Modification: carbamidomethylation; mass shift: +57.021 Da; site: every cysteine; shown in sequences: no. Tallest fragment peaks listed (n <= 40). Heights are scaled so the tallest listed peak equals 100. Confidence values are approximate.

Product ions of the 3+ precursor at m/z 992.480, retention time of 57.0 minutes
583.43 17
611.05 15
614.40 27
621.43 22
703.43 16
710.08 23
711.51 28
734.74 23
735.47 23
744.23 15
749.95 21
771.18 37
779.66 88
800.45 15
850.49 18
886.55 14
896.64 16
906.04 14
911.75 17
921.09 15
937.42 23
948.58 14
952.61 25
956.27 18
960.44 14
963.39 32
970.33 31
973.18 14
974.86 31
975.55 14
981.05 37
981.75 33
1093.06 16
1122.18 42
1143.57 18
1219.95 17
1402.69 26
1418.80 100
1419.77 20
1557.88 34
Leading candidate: NVSTGDVNVEM[Oxidation]NAAPGVDLTQLLNNMRS
Match confidence: probable, 90%
Not ruled out: none
PTMs: oxidation on M11
Theoretical neutral mass: 2974.4124 Da
Matched intensity: 38%
Cleavages seen: 7 of 27
Precursor neutral mass: 2974.418 Da
Specificity: one end was not made by the enzyme
Ions assigned: 621.43 [y5], 734.74 [y6], 975.55 [y8], 1557.88 [y14], 779.66 [y14++], 850.49 [y16++], 981.05 [y18++], 886.55 [b9], 1418.80 [b14], 710.08 [b14++], 1419.77 [b14 iso1]

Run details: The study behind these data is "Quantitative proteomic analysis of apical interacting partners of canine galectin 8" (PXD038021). The material is from Canis lupus familiaris. Sample conditions: treatment: GST-galectin 8 pull-down; extract: apical biotinylation and two-step affinity purification. Digestion: trypsin. How were the spectra acquired? On LTQ Orbitrap Elite, using CID. Fragment m/z values are accurate only to about 0.5.